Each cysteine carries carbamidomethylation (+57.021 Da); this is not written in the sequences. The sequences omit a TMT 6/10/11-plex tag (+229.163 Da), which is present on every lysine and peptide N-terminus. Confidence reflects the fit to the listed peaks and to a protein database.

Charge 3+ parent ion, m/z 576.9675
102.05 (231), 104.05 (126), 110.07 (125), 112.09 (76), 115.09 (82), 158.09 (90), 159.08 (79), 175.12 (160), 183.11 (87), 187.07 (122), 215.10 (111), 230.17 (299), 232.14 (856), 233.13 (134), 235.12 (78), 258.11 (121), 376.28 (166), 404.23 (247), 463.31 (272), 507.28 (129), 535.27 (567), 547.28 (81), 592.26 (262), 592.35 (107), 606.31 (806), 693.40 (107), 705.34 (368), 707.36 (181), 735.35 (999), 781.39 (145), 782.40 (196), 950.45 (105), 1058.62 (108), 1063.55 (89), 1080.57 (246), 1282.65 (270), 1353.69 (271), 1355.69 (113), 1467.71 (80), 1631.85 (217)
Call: DCSLPYATESK, 90%
Molecular formula: C69[13C]8H123N15[15N]2O25S
Monoisotopic mass: 1727.8806 Da
Precursor error: +0.1 ppm
Bond coverage: 6 of 10
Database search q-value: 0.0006
Source protein: Fibulin-1 (FBLN1, P23142)
Species: Homo sapiens
Precursor neutral mass: 1727.881 Da
Order not fixed by the main ion series: D1-S3, P5-A7
Explained peaks: 102.05: E immonium, 230.17: tag ion, 376.28: y1, 463.31: y2, 592.26: b3, 592.35: y3, 693.40: y4, 705.34: b4

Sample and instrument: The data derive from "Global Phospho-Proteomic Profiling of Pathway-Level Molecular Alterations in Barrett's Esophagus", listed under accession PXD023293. Sample source (organism): Homo sapiens. The sample: material: esophageal biopsy; multiplexed: Barrett's esophagus, paired adjacent normal and non-Barrett's control biopsies. Cleaved with trypsin. Tandem mass spectra were obtained on Q Exactive HF-X. Fragments with a clear isotope pattern were recalculated as singly charged ions.